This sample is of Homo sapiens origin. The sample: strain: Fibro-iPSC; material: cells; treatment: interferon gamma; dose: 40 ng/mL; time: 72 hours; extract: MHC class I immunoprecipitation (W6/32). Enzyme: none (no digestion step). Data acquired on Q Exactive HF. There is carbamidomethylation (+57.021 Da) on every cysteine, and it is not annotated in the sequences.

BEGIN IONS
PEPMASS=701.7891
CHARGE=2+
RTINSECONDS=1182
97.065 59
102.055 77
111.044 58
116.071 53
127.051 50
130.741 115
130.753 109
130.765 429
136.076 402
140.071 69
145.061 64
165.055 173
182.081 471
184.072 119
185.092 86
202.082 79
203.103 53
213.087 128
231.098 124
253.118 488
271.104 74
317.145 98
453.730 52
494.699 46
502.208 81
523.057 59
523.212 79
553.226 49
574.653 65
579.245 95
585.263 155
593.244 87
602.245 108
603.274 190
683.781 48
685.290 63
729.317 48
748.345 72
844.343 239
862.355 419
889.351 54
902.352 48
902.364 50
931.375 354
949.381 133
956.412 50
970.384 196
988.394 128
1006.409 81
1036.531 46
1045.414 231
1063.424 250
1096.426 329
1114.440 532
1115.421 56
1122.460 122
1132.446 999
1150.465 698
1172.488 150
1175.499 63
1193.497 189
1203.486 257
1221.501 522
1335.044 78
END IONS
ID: ETESRSGDSGGSAY
Confidence: 99%
Mods: none; Molecular formula: C54H83N17O27; Error: -0.6 ppm; Share of listed intensity explained: 69%; Backbone bonds with an ion: 9 of 13; Protein match: Sorting nexin-17 (SNX17, Q15036); Measured neutral mass: 1401.564 Da
Fragment annotation: 182.081 y1; 253.118 y2; 956.412 y10; 1172.488 y12; 231.098 b2; 603.274 b5; 862.355 b8; 949.381 b9; 1006.409 b10; 1063.424 b11; 1150.465 b12; 1221.501 b13; 523.212 y6-H2O; 213.087 b2-H2O; 585.263 b5-H2O; 729.317 b7-H2O; 844.343 b8-H2O; 931.375 b9-H2O; 988.394 b10-H2O; 494.699 b10-H2O 2+; 1045.414 b11-H2O; 1132.446 b12-H2O; 1203.486 b13-H2O; 602.245 b13-H2O 2+; 102.055 a1; 203.103 a2; 1122.460 a12; 1193.497 a13; 127.051 SG-H2O internal; 145.061 SG internal; 184.072 SGG-H2O internal; 202.082 SGG internal; 136.076 imm. Y